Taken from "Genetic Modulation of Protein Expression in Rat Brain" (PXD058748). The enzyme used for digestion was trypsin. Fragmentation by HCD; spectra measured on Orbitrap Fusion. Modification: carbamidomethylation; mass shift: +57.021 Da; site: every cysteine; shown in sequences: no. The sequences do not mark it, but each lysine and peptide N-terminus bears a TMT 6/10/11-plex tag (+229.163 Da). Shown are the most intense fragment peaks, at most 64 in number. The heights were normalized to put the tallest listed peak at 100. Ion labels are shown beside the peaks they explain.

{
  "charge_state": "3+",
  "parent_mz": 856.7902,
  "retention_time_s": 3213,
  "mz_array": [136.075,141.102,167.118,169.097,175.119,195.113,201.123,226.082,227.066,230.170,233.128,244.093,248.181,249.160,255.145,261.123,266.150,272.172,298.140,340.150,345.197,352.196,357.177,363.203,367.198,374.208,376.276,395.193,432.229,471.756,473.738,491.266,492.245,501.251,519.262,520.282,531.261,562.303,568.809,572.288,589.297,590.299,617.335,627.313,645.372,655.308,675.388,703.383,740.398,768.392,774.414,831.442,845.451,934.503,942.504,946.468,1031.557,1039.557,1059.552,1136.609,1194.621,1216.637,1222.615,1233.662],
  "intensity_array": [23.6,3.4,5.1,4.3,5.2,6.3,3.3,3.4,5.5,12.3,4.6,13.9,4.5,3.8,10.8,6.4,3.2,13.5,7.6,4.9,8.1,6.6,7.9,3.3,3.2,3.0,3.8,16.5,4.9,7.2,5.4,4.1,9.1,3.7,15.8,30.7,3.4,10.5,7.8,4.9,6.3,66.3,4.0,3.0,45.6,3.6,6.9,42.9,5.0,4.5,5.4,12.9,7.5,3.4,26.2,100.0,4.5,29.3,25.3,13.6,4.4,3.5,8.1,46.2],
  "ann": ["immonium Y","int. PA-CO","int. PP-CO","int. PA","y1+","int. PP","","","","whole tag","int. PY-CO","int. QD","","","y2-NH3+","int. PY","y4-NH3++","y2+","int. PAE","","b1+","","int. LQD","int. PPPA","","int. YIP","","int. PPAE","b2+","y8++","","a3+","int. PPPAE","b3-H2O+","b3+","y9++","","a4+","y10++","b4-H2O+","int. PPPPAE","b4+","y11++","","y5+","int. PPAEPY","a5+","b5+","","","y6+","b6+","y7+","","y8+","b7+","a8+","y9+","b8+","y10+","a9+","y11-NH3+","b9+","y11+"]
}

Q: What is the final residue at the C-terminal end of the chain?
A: Arginine [R].

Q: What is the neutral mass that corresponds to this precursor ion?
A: (m/z − 1.00728) × 3 = 2567.349 Da.

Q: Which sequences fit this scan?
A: DSSALQDLYIPPPPAEPYIPR (0.99)

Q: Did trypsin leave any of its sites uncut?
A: None present.